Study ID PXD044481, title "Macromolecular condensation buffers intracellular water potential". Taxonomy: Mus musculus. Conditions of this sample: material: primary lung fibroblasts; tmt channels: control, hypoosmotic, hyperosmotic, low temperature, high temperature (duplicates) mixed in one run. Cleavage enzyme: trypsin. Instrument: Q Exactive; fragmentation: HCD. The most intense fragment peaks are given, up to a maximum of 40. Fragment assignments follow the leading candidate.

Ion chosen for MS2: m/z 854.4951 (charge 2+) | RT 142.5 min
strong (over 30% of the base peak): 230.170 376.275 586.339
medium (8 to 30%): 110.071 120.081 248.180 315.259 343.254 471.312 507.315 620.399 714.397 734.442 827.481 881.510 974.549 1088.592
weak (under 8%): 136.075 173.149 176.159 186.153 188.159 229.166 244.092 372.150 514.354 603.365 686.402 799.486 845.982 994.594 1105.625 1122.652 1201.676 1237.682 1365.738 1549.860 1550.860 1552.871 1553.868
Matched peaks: {"376.28": "y1 +K[TMT6plex]", "507.32": "y2 +M", "620.40": "y3 +L", "734.44": "y4 +N", "881.51": "y5 +F", "994.59": "y6 +I", "1122.65": "y7 +Q", "1237.68": "y8 +D", "1365.74": "y9 +Q", "343.25": "b1 +[TMT6plex]-L", "471.31": "b2 +Q", "586.34": "b3 +D", "714.40": "b4 +Q", "827.48": "b5 +I", "974.55": "b6 +F", "1088.59": "b7 +N", "1201.68": "b8 +L", "1105.63": "y7-NH3", "315.26": "a1", "686.40": "a4", "799.49": "a5", "845.98": "precursor-NH3++", "244.09": "internal-QD", "372.15": "internal-QDQ", "120.08": "F immonium", "230.17": "cleaved tag"}
Candidate: [TMT6plex]-LQDQIFNLMK[TMT6plex] (99%)
Mods: a TMT 6/10/11-plex tag on the N-terminus and a TMT 6/10/11-plex tag on K10
Chemical formula: C72[13C]8H132N16[15N]2O20S
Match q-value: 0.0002
From protein: Regulator of G-protein signaling 10 (Rgs10, Q9CQE5)
Neutral mass: 1706.976 Da
Order not shown by the fragments: none